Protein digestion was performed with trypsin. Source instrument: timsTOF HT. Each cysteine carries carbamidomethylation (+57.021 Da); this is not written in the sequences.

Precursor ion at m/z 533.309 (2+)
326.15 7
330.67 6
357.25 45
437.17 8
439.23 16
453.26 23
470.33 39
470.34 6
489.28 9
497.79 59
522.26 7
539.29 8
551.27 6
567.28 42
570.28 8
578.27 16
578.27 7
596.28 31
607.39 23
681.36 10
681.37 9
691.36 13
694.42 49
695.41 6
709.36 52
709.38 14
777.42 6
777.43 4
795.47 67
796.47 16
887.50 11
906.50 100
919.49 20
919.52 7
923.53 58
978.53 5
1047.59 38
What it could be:
1. AAQTSHLPLK (almost certain, 99%)
Mods: none; Calculated mass: 1064.5978 Da; Intensity explained: 75%; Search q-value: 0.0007; Termini: one end was not made by the enzyme
Peaks accounted for:
m/z 326.15: int TSH
m/z 357.25: y3
m/z 439.23: int TSHL
m/z 453.26: y8-H2O++
m/z 470.33: y4
m/z 489.28: y9-NH3++
m/z 497.79: y9++
m/z 578.27: b6-H2O
m/z 596.28: b6
m/z 607.39: y5
m/z 681.37: a7
m/z 691.36: b7-H2O
m/z 694.42: y6
m/z 709.36: b7
m/z 795.47: y7
m/z 906.50: y8-NH3
m/z 919.49: b9
m/z 923.53: y8